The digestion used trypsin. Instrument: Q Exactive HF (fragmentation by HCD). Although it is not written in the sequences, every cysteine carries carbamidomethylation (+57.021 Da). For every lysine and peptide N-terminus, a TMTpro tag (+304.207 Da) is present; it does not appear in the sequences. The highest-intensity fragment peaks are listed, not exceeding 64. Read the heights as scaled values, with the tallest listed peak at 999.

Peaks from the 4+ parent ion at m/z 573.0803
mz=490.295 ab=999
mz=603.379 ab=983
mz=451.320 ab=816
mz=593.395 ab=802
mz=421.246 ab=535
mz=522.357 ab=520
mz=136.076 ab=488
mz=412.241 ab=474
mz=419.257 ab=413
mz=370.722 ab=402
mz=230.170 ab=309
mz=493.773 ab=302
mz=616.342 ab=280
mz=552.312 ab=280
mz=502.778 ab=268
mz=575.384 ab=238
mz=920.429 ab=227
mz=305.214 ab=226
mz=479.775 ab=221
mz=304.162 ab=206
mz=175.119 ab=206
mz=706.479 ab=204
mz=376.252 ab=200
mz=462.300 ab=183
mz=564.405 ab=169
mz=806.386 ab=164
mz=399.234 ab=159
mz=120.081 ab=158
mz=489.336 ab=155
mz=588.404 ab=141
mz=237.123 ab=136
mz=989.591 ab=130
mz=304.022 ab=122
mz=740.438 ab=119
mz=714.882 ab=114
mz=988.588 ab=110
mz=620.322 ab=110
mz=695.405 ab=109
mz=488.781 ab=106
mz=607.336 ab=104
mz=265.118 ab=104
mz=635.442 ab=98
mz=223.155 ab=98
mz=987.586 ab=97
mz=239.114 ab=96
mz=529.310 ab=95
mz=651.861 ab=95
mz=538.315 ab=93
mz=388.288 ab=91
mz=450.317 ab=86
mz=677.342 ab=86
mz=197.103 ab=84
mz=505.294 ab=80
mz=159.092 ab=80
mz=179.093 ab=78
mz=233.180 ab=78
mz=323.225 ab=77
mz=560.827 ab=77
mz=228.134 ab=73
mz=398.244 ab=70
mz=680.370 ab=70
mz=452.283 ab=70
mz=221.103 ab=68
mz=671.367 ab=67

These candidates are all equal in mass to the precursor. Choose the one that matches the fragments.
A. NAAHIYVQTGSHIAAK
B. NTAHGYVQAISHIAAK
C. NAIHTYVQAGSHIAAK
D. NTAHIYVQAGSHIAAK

NAIHTYVQAGSHIAAK, labeled C.

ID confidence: 99%
Peak annotations:
- 451.320: y1
- 522.357: y2
- 593.395: y3
- 706.479: y4
- 987.586: y7
- 419.257: b1
- 490.295: b2
- 603.379: b3
- 740.438: b4
- 370.722: b4 2+
- 421.246: b5 2+
- 502.778: b6 2+
- 552.312: b7 2+
- 616.342: b8 2+
- 651.861: b9 2+
- 680.370: b10 2+
- 412.241: b5-H2O 2+
- 493.773: b6-H2O 2+
- 607.336: b8-H2O 2+
- 671.367: b10-H2O 2+
- 714.882: b11-H2O 2+
- 462.300: a2
- 575.384: a3
- 221.103: HT-H2O internal
- 228.134: VQ internal
- 237.123: TY-CO internal
- 239.114: HT internal
- 265.118: TY internal
- 136.076: immonium Y
- 305.214: tag ion
- 988.588: y7 isotope
- 989.591: y7 2nd isotope